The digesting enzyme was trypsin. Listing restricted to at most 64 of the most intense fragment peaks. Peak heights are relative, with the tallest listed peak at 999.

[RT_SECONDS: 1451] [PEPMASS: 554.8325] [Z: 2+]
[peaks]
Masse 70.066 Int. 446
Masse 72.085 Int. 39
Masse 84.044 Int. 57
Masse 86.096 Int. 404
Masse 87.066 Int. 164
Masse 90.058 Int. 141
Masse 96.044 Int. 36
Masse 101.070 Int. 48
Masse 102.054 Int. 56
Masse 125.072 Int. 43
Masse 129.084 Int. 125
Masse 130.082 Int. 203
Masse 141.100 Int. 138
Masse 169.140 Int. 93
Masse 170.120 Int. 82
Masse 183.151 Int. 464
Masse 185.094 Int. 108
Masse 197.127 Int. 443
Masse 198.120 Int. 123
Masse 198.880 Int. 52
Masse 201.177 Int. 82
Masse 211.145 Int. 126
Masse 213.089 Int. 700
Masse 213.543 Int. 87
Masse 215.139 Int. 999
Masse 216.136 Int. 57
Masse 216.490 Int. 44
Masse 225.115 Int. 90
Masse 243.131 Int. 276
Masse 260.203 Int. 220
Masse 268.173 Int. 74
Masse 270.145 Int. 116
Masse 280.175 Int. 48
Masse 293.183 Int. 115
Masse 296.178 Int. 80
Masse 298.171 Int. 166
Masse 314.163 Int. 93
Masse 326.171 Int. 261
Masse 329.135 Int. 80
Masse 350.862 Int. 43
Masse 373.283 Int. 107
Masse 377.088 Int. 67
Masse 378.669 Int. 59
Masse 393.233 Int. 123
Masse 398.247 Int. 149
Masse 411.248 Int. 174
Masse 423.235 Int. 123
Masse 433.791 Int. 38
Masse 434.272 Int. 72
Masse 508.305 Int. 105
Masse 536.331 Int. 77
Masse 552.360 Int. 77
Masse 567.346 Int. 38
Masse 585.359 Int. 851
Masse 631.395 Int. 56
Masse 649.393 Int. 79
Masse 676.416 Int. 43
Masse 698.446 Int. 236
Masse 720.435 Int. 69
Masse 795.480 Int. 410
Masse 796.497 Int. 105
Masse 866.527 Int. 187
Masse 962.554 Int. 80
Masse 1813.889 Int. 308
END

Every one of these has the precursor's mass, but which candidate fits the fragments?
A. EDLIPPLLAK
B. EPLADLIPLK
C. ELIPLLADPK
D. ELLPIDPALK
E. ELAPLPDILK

The answer is E.

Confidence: 99%
What each peak is: {"a2": 215.139, "y5": 585.359, "int(PD)": 213.089, "int(PL-CO)": 183.151, "imm P": 70.066, "y7": 795.480, "imm L/I": 86.096, "b2": 243.131, "int(LPD)": 326.171, "y6": 698.446, "y2": 260.203, "y1-NH3": 130.082, "y8": 866.527, "y7++": 398.247, "int(PL)": 211.145, "y5++": 293.183, "int(PD-CO)": 185.094, "y3": 373.283, "b3": 314.163, "b2-H2O": 225.115, "b9": 962.554, "int(PLPDIL)": 649.393, "imm E-H2O": 84.044, "a1": 102.054, "y5-H2O": 567.346}